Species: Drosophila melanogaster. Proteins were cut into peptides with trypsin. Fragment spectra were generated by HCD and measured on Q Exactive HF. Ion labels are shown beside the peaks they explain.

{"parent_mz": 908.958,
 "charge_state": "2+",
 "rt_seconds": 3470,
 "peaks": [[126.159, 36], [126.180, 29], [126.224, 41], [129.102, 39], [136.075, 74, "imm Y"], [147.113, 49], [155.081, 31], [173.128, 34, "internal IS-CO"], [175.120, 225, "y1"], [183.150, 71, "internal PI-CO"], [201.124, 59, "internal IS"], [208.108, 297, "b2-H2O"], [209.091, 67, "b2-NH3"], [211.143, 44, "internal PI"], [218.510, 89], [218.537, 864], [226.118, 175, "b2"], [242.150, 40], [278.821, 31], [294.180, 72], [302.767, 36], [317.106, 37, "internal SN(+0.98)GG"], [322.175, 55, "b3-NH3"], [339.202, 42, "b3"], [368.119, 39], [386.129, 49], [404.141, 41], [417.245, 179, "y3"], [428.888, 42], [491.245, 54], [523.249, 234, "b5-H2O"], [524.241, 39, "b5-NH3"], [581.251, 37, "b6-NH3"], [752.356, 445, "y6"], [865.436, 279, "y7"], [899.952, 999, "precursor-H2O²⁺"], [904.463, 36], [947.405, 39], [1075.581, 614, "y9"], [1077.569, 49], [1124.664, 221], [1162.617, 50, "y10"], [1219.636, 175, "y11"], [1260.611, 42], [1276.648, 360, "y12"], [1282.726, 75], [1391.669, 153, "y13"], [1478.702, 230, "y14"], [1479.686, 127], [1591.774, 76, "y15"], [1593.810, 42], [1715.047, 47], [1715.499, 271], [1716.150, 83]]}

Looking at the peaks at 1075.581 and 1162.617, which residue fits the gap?
The separation is 87.036, consistent with serine (S) at residue mass 87.032.

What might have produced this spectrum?
QPISN(+0.98)GGSPIIGYDIER (0.99)

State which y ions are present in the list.
y1, y3, y6, y7, y9, y10, y11, y12, y13, y14 and y15.

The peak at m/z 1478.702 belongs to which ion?
The peak at m/z 1478.702 is assigned to y14, which represents the last 14 residues (SNGGSPIIGYDIER), charge 1+.